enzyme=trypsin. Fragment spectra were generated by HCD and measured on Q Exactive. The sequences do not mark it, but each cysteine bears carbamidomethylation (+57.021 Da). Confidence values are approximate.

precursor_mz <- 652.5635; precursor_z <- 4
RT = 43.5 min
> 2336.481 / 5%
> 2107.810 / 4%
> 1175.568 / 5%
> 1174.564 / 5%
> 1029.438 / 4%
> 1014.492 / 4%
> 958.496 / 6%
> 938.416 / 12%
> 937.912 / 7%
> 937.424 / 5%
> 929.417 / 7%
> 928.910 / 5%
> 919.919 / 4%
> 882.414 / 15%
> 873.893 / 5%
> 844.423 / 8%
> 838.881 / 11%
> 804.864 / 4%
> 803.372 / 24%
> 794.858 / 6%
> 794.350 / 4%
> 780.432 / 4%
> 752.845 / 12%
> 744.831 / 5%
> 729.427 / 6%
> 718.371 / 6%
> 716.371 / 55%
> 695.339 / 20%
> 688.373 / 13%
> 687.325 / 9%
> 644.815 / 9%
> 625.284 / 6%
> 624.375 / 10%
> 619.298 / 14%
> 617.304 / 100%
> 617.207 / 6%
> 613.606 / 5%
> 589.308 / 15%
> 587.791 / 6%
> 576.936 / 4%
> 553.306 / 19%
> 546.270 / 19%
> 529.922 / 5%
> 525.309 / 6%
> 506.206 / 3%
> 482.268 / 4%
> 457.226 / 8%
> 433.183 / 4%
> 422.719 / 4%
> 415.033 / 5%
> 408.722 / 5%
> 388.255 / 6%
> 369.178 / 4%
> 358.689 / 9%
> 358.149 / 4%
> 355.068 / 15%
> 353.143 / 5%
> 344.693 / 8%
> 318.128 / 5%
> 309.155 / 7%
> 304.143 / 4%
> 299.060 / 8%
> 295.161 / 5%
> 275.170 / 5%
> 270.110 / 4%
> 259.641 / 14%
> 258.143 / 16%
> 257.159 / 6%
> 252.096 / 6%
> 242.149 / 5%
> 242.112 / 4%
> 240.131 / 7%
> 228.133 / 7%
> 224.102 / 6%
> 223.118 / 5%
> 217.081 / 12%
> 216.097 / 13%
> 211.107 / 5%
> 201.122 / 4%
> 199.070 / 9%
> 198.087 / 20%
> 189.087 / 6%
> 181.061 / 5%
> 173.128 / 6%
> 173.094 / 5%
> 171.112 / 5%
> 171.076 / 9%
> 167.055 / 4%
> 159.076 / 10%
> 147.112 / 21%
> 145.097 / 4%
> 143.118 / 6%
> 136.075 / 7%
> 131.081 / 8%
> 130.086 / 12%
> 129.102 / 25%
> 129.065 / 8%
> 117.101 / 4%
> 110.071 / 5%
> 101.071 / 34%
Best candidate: M(ox)RELAVQSATDTNTDNDRANLQK [0.99]
PTMs: oxidation on M1
Monoisotopic mass: 2606.2355 Da
Bond coverage: 18 of 22
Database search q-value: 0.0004
Neutral mass: 2606.225 Da
Residues the ladder does not order: M1-R2, T14-D15, R18-N20
Annotated peaks: Q immonium (101.071), y1-H2O (129.102), y1-NH3 (130.086), int(SA-CO) (131.081), int(AV-CO) (143.118), y1 (147.112), int(SA) (159.076), int(AV) (171.112), int(TD-CO) (189.087), int(QS-H2O) (198.087), int(TD-H2O) (199.070), int(QS) (216.097), int(TD) (217.081), int(VQ) (228.133), int(LQ) (242.149), y2-H2O (257.159), y2-NH3 (258.143), y2 (275.170), b2 (304.143), b5 2+ (309.155), int(TDT) (318.128), b6 2+ (358.689), y3 (388.255), b7 2+ (422.719), b3 (433.183), b8-H2O 2+ (457.226), b4-CH4SO (482.268), b4 (546.270), b5-CH4SO (553.306), y10 2+ (587.791), a5 (589.308), b5 (617.304), y11 2+ (644.815), a6 (688.373), y12 2+ (695.339), b6 (716.371), y6 (729.427), y13 2+ (752.845), b7-CH4SO (780.432), y14-NH3 2+ (794.858), y14 2+ (803.372), y15 2+ (838.881), b7 (844.423), b16-NH3 2+ (873.893), b16 2+ (882.414), y17-H2O 2+ (937.424), y17-NH3 2+ (937.912), y17-NH3 2+ isotope (938.416), y8 (958.496), y10 (1174.564), y10 isotope (1175.568)